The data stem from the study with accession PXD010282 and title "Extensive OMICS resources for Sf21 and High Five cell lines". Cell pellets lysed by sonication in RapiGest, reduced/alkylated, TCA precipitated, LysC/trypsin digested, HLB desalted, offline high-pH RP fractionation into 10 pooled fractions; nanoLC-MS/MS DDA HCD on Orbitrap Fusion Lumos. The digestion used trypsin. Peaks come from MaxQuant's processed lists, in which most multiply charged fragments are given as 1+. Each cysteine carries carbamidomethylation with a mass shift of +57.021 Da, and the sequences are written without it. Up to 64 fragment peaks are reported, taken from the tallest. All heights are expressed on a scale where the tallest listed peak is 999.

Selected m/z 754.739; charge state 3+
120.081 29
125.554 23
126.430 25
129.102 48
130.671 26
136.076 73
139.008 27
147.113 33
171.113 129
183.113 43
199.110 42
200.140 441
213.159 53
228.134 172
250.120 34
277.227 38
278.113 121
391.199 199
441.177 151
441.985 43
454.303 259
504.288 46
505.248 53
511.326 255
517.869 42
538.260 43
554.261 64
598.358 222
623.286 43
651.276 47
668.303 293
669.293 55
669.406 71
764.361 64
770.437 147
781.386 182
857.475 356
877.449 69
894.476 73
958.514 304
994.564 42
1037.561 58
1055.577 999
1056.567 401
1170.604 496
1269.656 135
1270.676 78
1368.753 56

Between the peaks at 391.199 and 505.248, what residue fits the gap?
The match is asparagine (N): gap 114.049, residue mass 114.043.

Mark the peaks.
- 129.102: y1-H2O
- 136.076: imm Y
- 147.113: y1
- 171.113: internal PT-CO
- 199.110: internal PT
- 200.140: a2
- 213.159: internal IV
- 228.134: b2
- 250.120: internal YN-CO
- 278.113: internal YN
- 391.199: b3
- 441.177: internal YNY
- 454.303: y4
- 505.248: b4
- 511.326: y5
- 554.261: internal IYNY
- 598.358: y6
- 651.276: b5-NH3
- 668.303: b5
- 669.406: y7
- 764.361: b6-NH3
- 770.437: y8
- 781.386: b6
- 857.475: y9
- 877.449: b7-NH3
- 894.476: b7
- 958.514: y10
- 1037.561: y11-H2O
- 1055.577: y11
- 1170.604: y12
- 1269.656: y13
- 1368.753: y14

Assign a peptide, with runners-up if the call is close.
NIYNYIIVVDPTSTASGPPLK [secure, 99%]